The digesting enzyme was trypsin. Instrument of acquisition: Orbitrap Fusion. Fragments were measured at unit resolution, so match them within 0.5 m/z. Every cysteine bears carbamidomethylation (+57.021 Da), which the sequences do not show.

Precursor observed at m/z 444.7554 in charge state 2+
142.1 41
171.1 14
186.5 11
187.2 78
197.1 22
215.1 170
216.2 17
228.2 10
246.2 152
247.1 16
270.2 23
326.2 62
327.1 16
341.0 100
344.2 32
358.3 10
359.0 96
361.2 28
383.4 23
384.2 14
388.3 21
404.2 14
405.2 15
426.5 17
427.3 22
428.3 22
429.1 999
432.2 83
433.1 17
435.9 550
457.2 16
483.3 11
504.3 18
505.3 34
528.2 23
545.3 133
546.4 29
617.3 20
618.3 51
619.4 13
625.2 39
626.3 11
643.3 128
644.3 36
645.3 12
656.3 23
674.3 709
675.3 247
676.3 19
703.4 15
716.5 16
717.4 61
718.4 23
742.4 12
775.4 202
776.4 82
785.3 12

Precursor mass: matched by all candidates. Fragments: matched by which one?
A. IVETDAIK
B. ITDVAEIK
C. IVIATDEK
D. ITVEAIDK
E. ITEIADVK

(E)
The b and y ion matches total 4 for A, 6 for B, 6 for C, 5 for D and 13 for E.

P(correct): 99%
Annotated peaks: 187.2 -> a2+, 197.1 -> b2-H2O+, 215.1 -> b2+, 246.2 -> y2+, 326.2 -> b3-H2O+, 361.2 -> y3+, 388.3 -> y7++, 432.2 -> y4+, 433.1 -> y4+ isotope, 435.9 -> p-H2O++, 545.3 -> y5+, 546.4 -> y5+ isotope, 625.2 -> b6-H2O+, 626.3 -> b6-H2O+ isotope, 643.3 -> b6+, 644.3 -> b6+ isotope, 656.3 -> y6-H2O+, 674.3 -> y6+, 675.3 -> y6+ isotope, 775.4 -> y7+, 776.4 -> y7+ isotope